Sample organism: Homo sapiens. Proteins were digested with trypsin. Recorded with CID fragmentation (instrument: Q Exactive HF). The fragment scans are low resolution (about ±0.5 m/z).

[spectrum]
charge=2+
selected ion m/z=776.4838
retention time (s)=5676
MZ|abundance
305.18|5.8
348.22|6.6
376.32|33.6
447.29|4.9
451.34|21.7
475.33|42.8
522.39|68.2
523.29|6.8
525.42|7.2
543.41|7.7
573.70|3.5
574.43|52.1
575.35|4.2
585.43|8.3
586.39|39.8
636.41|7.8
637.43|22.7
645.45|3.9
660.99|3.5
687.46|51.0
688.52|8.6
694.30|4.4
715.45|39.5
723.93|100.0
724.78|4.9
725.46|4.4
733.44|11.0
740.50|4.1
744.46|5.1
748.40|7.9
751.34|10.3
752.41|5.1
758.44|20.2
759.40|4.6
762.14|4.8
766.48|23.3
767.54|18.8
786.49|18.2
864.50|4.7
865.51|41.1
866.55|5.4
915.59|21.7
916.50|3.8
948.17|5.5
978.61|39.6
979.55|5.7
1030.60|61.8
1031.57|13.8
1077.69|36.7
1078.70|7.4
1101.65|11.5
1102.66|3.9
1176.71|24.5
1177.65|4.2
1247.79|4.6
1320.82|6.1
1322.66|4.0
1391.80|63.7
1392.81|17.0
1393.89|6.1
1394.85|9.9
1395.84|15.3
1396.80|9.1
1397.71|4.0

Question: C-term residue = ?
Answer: K (lysine).

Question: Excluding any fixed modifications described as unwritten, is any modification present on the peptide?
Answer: Yes, specifically a TMTpro tag on the N-terminus and a TMTpro tag on K9.

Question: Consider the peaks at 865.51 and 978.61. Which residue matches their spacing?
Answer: The separation is 113.10, consistent with leucine or isoleucine (L/I) at residue mass 113.08.

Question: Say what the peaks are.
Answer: 451.34 y(1), 522.39 y(2), 637.43 y(3), 766.48 y(4), 865.51 y(5), 978.61 y(6), 1077.69 y(7), 1176.71 y(8), 376.32 b(1), 475.33 b(2), 574.43 b(3), 687.46 b(4), 786.49 b(5), 915.59 b(6), 1030.60 b(7), 1101.65 b(8), 748.40 y(4)-H2O, 348.22 a(1), 447.29 a(2), 523.29 y(2) isotope, 575.35 b(3) isotope, 688.52 b(4) isotope, 866.55 y(5) isotope, 916.50 b(6) isotope, 979.55 y(6) isotope, 1031.57 b(7) isotope, 1078.70 y(7) isotope, 1102.66 b(8) isotope, 1177.65 y(8) isotope

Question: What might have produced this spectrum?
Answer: (tmtpro)-AVVIVEDAK(tmtpro)
Conf.: 99%

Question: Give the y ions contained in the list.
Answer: y1, y2, y3, y4, y5, y6, y7 and y8.

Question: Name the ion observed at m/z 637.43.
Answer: What appears at m/z 637.43 is y(3), namely the last 3 residues (DAK), charge 1+.